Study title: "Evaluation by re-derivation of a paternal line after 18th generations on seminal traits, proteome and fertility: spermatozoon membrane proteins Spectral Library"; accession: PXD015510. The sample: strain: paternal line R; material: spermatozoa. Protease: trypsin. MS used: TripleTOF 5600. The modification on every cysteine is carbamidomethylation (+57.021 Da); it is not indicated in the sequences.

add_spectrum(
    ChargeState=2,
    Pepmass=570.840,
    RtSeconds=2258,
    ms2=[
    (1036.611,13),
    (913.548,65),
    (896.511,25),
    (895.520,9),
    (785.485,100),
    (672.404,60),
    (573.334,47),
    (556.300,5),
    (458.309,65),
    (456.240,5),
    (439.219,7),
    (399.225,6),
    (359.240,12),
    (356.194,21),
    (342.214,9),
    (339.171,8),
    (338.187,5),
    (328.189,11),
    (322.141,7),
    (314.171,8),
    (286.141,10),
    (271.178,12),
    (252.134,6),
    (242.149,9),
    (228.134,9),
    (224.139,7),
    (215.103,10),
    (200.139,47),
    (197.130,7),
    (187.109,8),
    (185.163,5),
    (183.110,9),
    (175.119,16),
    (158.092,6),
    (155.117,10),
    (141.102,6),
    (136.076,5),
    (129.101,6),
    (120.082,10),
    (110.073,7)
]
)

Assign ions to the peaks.
175.12 y1, 359.24 y3, 458.31 y4, 573.33 y5, 672.40 y6, 785.49 y7, 913.55 y8, 228.13 b2, 356.19 b3, 158.09 y1-NH3, 271.18 y2-NH3, 342.21 y3-NH3, 328.19 y6-NH3^2, 338.19 b3-H2O, 339.17 b3-NH3, 200.14 a2, 187.11 int. VD-CO, 215.10 int. VD, 242.15 int. LQ, 286.14 int. DVA, 314.17 int. VDV, 399.23 int. DVAL

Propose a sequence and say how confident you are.
NLQLVDVALR
Certainty: 0.99